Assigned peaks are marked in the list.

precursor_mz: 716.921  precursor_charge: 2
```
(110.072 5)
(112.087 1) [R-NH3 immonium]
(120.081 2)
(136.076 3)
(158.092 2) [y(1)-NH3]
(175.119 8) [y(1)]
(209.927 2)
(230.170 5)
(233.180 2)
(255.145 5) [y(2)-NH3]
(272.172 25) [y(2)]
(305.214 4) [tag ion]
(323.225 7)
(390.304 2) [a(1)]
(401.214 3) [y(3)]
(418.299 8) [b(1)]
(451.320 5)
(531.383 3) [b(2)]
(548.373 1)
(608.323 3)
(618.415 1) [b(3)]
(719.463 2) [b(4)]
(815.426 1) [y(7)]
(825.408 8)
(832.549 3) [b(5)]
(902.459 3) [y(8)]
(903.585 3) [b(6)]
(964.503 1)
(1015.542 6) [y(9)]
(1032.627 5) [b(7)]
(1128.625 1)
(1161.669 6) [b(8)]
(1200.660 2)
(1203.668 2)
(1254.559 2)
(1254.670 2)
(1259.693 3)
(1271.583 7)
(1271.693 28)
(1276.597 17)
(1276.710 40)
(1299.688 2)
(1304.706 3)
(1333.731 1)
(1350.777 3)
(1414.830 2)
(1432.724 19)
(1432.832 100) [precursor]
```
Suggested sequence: (+304.21)-LLSTLAEEPR (0.99)
Monoisotopic mass: 1431.8258 Da
Bonds covered: 9 of 9
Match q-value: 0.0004
Protein match: Nitric oxide synthase 3 (NOS3, P29474)
Protein positions: 876-885
Taxon: Homo sapiens
Neutral mass: 1431.827 Da
Stretches of unproven order: none

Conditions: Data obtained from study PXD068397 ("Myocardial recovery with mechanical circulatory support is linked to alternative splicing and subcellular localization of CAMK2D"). Biological source: Homo sapiens. The enzyme used for digestion was trypsin. MS/MS acquired on Q Exactive HF-X. Fragments with a clear isotope pattern were recalculated as singly charged ions.